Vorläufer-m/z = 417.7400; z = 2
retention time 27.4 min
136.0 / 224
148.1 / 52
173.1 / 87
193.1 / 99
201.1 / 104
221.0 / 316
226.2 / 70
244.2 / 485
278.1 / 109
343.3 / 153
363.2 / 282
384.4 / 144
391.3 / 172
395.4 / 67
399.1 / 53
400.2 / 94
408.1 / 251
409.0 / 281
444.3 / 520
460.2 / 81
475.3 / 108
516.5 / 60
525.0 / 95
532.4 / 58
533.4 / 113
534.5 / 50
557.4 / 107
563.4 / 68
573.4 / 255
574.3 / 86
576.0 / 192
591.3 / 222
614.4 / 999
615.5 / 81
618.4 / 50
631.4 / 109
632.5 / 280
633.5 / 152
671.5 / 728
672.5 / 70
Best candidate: YGGITVPK (near certain)
Modified residues: none
Explained intensity: 68%
Cleavages seen: 6 of 7
Order not shown by the fragments: P7-K8
Assignments: 614.4 -> y6, 671.5 -> y7, 444.3 -> y4, 244.2 -> y2, 221.0 -> b2, 363.2 -> a4, 409.0 -> parent-H2O²⁺, 573.4 -> b6-H2O, 591.3 -> b6, 391.3 -> b4, 343.3 -> y3, 278.1 -> b3, 557.4 -> y5, 193.1 -> a2, 574.3 -> b6-H2O 13C, 615.5 -> y6 13C, 672.5 -> y7 13C, 226.2 -> y2-H2O, 563.4 -> a6

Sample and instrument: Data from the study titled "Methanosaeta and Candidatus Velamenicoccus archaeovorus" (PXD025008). Sample details: run type: fraction series; organism: Methanosaeta and Candidatus Velamenicoccus archaeovorus (enrichment culture); material: cells; medium: methanogenic medium with limonene as carbon source; fraction: gel slice 10. enzyme=trypsin. Mass spectrometer LTQ Orbitrap Velos, fragmentation CID. MS2 resolution: low (0.5 m/z tolerance).